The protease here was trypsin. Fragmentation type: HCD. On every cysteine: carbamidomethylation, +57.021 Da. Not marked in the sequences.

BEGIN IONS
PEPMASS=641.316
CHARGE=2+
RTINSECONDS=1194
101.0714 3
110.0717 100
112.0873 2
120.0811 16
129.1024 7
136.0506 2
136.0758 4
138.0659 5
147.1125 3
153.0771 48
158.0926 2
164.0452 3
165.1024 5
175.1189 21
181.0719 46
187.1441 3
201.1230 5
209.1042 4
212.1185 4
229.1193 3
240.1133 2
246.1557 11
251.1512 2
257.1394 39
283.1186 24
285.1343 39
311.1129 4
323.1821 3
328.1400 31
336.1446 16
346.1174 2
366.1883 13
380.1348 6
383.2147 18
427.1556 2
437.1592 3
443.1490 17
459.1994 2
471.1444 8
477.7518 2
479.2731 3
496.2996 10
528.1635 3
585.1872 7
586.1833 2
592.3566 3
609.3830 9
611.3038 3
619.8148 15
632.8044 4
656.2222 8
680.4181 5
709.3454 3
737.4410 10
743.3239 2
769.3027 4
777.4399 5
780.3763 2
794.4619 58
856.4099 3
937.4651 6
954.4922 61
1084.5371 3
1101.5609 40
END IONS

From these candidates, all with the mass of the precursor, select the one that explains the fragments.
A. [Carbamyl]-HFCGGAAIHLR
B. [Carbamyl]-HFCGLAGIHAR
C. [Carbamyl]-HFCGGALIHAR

Choice C ([Carbamyl]-HFCGGALIHAR). Matched b and y ions: 10 for A, 11 for B and 13 for C.

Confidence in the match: confident, 99%
Fragment matches:
imm H	110.0717
imm R-NH3	112.0873
imm F	120.0811
a1	153.0771
y1-NH3	158.0926
y1	175.1189
b1	181.0719
internal HA	209.1042
y2	246.1557
internal IH	251.1512
b2	328.1400
internal CGGA	346.1174
y3-NH3	366.1883
y3	383.2147
y9²⁺	477.7518
y4-NH3	479.2731
y4	496.2996
y5-NH3	592.3566
y5	609.3830
parent-NH3²⁺	632.8044
y6	680.4181
y7	737.4410
y8-NH3	777.4399
y8	794.4619
y9-NH3	937.4651
y9	954.4922
y10-NH3	1084.5371
y10	1101.5609